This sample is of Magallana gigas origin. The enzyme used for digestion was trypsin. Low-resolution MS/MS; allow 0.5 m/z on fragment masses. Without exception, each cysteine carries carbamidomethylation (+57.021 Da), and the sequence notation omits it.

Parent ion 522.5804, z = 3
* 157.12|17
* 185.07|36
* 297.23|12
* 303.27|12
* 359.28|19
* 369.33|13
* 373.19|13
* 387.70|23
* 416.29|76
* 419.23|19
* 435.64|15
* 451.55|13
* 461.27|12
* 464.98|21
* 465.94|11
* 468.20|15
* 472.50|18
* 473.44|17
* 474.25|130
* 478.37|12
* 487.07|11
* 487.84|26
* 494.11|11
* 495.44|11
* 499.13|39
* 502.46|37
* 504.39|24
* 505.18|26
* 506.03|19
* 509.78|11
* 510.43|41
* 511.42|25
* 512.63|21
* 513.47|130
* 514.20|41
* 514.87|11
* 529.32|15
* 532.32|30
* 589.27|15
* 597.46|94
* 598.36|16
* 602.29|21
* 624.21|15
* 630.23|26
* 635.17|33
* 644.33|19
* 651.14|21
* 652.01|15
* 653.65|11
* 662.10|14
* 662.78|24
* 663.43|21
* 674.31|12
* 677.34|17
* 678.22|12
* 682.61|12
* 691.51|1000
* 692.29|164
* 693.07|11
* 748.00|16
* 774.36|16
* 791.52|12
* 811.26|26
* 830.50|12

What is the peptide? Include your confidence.
ALGMEEYQEPDKR (prob. 99%)

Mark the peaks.
y9++ 597.46
y10++ 662.78
y11++ 691.51
b2 185.07
a5 474.25

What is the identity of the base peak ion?
The ion y11++ gives the peak at m/z 691.51; it corresponds to the last 11 residues (GMEEYQEPDKR), charge 2+.

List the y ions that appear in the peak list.
y9, y10 and y11.

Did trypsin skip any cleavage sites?
n = 1; after K12.